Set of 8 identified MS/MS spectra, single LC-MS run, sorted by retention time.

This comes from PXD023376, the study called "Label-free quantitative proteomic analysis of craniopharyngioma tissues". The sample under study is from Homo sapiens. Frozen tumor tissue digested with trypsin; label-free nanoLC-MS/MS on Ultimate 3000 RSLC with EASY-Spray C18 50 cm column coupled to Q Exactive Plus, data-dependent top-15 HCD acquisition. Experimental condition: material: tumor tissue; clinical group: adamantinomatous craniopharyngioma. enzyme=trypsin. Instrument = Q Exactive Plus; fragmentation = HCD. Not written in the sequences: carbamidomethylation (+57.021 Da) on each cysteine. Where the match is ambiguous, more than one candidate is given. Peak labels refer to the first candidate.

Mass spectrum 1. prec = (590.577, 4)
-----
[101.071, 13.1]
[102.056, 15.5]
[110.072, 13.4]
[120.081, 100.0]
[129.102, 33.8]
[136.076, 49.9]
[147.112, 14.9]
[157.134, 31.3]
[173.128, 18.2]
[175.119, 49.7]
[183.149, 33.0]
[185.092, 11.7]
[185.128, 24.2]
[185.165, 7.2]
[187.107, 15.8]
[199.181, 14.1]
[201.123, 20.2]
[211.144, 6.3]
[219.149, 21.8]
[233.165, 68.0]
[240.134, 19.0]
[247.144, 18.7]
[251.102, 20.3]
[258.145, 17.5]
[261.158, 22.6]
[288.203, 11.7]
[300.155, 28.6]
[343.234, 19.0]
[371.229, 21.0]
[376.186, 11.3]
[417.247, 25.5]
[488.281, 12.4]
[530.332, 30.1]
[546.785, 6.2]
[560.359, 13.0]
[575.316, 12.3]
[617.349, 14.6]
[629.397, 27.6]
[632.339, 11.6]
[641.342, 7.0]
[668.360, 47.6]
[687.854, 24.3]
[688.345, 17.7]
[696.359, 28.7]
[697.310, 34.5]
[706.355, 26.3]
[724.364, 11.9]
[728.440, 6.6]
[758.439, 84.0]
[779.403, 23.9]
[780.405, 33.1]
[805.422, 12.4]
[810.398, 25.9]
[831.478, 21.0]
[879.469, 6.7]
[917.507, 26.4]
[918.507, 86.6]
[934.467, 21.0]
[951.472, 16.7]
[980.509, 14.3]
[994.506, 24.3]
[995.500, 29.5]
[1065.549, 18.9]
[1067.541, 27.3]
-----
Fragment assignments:
| m/z | ion |
|---|---|
| 175.119 | y1 |
| 417.247 | y3 |
| 530.332 | y4 |
| 629.397 | y5 |
| 758.439 | y6 |
| 641.342 | y17^3 |
| 668.360 | b6 |
| 951.472 | b9 |
| 632.339 | b12^2 |
| 696.359 | b13^2 |
| 211.144 | b4-NH3^2 |
| 805.422 | b8-NH3 |
| 934.467 | b9-NH3 |
| 687.854 | b13-NH3^2 |
| 101.071 | immonium Q |
| 102.056 | immonium E |
Plausible peptides: {"KPLVDDPGEKPSQPIEVLLER": "very strong"}
PTMs: none
Chemical formula: C105H175N27O34
Order taken from the database: K1-V4, P7-E9, K10-S12, P14-I15, L19-E20
Further peaks fit a co-eluting peptide: ISGLIYEETR [z=2] - b2 201.123, b3 258.145, b4 371.229, y5 697.310, y6 810.398, y8 980.509, y9 1067.541

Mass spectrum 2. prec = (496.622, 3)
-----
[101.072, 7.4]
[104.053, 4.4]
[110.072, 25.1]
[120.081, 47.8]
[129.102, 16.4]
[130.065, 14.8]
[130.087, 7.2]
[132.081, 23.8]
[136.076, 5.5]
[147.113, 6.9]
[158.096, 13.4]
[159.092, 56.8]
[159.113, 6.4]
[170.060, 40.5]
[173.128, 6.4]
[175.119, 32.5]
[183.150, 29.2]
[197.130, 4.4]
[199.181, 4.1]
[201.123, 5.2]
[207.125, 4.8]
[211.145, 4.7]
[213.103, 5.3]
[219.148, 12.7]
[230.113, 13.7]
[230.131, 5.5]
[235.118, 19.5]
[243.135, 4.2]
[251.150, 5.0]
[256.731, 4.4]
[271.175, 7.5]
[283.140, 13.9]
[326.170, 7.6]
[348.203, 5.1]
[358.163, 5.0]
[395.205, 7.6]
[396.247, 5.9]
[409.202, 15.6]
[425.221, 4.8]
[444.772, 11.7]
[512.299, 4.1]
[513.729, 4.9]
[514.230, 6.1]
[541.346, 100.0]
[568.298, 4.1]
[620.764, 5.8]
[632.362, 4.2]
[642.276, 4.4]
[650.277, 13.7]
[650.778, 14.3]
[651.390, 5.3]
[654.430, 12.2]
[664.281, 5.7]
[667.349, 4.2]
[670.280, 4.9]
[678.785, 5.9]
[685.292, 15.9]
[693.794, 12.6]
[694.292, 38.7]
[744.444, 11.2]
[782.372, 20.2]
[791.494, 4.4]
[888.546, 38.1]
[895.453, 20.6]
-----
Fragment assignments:
| m/z | ion |
|---|---|
| 175.119 | y1 |
| 541.346 | y5 |
| 271.175 | y5^2 |
| 654.430 | y6 |
| 791.494 | y7 |
| 396.247 | y7^2 |
| 888.546 | y8 |
| 444.772 | y8^2 |
| 651.390 | y12^2 |
| 158.096 | y1-NH3 |
| 409.202 | b7-NH3^2 |
| 230.131 | a2 |
| 348.203 | int(LPH) |
| 101.072 | immonium Q |
| 110.072 | immonium H |
| 159.092 | immonium W |
Plausible peptides: {"WATQLPHIPVAVR": "very strong"}
PTMs: none
Chemical formula: C70H110N20O16
Order taken from the database: A2-L5, P9-V12

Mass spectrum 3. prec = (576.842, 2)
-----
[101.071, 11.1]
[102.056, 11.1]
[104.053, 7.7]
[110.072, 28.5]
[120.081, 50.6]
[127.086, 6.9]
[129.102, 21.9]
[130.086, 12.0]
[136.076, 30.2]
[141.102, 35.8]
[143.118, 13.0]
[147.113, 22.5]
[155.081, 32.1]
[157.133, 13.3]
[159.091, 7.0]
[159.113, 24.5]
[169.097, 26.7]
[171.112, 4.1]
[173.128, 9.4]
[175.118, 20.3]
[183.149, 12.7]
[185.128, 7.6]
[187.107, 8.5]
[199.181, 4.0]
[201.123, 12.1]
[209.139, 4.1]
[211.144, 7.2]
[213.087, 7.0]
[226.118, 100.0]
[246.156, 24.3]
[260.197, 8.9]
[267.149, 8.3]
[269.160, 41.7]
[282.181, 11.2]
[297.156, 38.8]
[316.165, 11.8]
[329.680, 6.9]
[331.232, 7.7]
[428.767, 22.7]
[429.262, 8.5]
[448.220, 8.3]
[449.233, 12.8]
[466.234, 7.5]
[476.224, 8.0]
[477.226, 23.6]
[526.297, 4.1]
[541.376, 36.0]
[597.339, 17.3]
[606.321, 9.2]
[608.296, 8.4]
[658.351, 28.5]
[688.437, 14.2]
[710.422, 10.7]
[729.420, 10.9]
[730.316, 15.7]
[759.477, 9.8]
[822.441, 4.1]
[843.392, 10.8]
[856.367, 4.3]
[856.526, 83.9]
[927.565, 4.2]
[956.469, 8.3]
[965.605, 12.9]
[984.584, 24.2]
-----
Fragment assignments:
| m/z | ion |
|---|---|
| 147.113 | y1 |
| 260.197 | y2 |
| 331.232 | y3 |
| 541.376 | y5 |
| 688.437 | y6 |
| 759.477 | y7 |
| 856.526 | y8 |
| 428.767 | y8^2 |
| 927.565 | y9 |
| 984.584 | y10 |
| 169.097 | b2 |
| 226.118 | b3 |
| 297.156 | b4 |
| 822.441 | b9 |
| 129.102 | y1-H2O |
| 130.086 | y1-NH3 |
| 141.102 | a2 |
| 269.160 | a4 |
| 127.086 | int(PG-CO) |
| 155.081 | int(PG) |
| 157.133 | int(LA-CO) |
| 183.149 | int(PL-CO) |
| 185.128 | int(LA) |
| 211.144 | int(PL) |
| 282.181 | int(PLA) |
| 316.165 | int(PAF) |
| 597.339 | int(PAFPLA) |
| 120.081 | immonium F |
Plausible peptides: {"APGAPAFPLAIK": "very strong"}
PTMs: none
Chemical formula: C56H89N13O13
Order taken from the database: A1-P2, P8-L9

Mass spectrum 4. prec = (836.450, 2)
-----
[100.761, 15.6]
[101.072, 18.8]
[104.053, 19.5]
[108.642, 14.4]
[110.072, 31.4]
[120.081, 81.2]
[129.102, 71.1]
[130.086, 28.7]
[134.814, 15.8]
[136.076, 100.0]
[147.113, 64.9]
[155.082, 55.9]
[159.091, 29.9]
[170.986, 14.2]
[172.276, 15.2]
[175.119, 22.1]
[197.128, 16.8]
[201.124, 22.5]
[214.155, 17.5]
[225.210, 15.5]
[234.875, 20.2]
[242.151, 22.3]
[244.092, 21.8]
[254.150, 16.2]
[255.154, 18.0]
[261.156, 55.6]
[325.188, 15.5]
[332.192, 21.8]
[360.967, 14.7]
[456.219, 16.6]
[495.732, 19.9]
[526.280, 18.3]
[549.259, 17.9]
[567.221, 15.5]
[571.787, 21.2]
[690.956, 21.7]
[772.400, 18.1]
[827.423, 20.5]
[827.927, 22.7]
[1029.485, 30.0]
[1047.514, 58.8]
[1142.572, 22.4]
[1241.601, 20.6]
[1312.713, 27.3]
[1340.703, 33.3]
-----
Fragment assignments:
| m/z | ion |
|---|---|
| 147.113 | y1 |
| 261.156 | y2 |
| 332.192 | y3 |
| 772.400 | b6 |
| 1029.485 | b8 |
| 1142.572 | b9 |
| 571.787 | b9^2 |
| 1340.703 | b11 |
| 129.102 | y1-H2O |
| 130.086 | y1-NH3 |
| 1312.713 | a11 |
| 827.927 | p-NH3^2 |
| 120.081 | immonium F |
Plausible peptides: {"EFRPEIPCIVVANK": "strong"}
PTMs: only the fixed ones
Chemical formula: C75H122N20O21S
Order taken from the database: E1-I6, P7-C8

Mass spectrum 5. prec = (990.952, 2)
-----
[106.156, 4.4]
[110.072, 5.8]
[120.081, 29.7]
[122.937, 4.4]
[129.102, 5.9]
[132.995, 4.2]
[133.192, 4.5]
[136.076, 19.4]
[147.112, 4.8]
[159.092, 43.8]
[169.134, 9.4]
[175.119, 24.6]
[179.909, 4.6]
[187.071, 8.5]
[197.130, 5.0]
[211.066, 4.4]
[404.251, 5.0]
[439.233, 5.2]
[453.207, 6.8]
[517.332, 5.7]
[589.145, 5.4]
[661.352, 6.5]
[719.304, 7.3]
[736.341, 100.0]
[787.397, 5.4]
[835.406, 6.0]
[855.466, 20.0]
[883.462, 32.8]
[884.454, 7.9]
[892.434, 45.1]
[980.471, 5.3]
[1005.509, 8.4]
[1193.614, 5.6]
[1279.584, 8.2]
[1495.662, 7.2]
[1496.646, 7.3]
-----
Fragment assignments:
| m/z | ion |
|---|---|
| 175.119 | y1 |
| 453.207 | y3 |
| 736.341 | y5 |
| 835.406 | y6 |
| 892.434 | y7 |
| 1005.509 | y8 |
| 1279.584 | y10 |
| 1495.662 | y12 |
| 187.071 | b2 |
| 719.304 | y5-NH3 |
| 169.134 | int(VP-CO) |
| 197.130 | int(VP) |
| 136.076 | immonium Y |
| 159.092 | immonium W |
Plausible peptides: {"GELWDTCNIGVPWYDR": "very strong"}
PTMs: only the fixed ones
Chemical formula: C89H125N23O27S
Order taken from the database: G1-E2, L3-W4, D5-T6, C7-N8, P12-W13, Y14-D15

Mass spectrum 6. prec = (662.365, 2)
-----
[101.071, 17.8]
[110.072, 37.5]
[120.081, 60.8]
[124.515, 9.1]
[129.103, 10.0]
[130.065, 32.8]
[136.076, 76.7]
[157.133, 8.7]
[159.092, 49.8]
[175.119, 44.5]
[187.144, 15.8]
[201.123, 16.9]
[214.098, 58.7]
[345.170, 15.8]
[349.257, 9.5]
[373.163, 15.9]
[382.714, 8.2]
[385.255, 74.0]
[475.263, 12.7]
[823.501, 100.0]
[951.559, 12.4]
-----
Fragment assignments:
| m/z | ion |
|---|---|
| 175.119 | y1 |
| 385.255 | y3 |
| 823.501 | y7 |
| 951.559 | y8 |
| 373.163 | b2 |
| 345.170 | a2 |
| 101.071 | immonium Q |
| 159.092 | immonium W |
Plausible peptides: {"WWQPLLDPLR": "strong"}
PTMs: none
Chemical formula: C65H94N16O14
Order taken from the database: P4-D7, P8-L9

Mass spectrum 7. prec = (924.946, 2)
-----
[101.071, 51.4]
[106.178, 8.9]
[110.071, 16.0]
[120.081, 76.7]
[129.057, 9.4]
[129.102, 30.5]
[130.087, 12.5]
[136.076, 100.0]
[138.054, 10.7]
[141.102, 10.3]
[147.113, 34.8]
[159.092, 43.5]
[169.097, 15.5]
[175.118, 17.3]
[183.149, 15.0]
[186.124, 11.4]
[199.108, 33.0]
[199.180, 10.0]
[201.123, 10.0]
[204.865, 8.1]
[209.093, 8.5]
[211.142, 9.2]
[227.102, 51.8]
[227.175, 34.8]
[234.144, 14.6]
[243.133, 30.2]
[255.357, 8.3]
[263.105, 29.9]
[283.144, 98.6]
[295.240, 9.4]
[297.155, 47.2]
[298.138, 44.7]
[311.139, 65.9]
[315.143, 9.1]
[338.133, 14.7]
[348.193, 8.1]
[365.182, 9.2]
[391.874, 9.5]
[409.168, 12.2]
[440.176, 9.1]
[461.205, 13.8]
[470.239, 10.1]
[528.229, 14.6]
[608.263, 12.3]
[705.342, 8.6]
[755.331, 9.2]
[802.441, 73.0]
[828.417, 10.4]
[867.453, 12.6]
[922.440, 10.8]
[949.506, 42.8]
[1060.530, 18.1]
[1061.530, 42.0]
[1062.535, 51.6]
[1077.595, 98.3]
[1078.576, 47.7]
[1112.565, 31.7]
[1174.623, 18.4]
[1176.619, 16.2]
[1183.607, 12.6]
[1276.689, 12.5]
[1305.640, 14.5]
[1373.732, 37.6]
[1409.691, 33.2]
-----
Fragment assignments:
| m/z | ion |
|---|---|
| 147.113 | y1 |
| 234.144 | y2 |
| 802.441 | y7 |
| 949.506 | y8 |
| 1112.565 | y9 |
| 1183.607 | y10 |
| 1409.691 | y12 |
| 705.342 | y12^2 |
| 311.139 | b2 |
| 440.176 | b3 |
| 129.102 | y1-H2O |
| 130.087 | y1-NH3 |
| 283.144 | a2 |
| 298.138 | int(PEA) |
| 470.239 | int(PSWV) |
| 608.263 | int(PEAYF) |
| 120.081 | immonium F |
| 136.076 | immonium Y |
| 159.092 | immonium W |
Plausible peptides: {"YFEPEAYFPSWVVSK": "very strong"}
PTMs: none
Chemical formula: C92H121N17O24
Order taken from the database: Y1-F2, P4-E5, P9-V13

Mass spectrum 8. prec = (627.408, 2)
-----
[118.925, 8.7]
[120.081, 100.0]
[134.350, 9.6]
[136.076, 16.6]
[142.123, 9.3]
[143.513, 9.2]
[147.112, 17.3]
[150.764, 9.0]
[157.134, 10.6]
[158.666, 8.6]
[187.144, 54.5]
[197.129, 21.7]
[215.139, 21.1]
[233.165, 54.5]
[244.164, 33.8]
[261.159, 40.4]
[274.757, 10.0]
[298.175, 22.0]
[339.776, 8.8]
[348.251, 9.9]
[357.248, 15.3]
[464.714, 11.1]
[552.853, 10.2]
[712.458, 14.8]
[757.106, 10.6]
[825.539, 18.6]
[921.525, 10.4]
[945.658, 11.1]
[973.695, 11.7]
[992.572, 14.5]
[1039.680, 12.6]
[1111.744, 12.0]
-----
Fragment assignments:
| m/z | ion |
|---|---|
| 147.112 | y1 |
| 244.164 | y2 |
| 357.248 | y3 |
| 712.458 | y6 |
| 825.539 | y7 |
| 1039.680 | y9 |
| 215.139 | b2 |
| 197.129 | b2-H2O |
| 298.175 | b3-H2O |
| 187.144 | a2 |
Plausible peptides: {"LTTLIELLLPK": "very strong"}
PTMs: none
Chemical formula: C60H108N12O16
Order taken from the database: L1-T2, T3-L4, E6-L8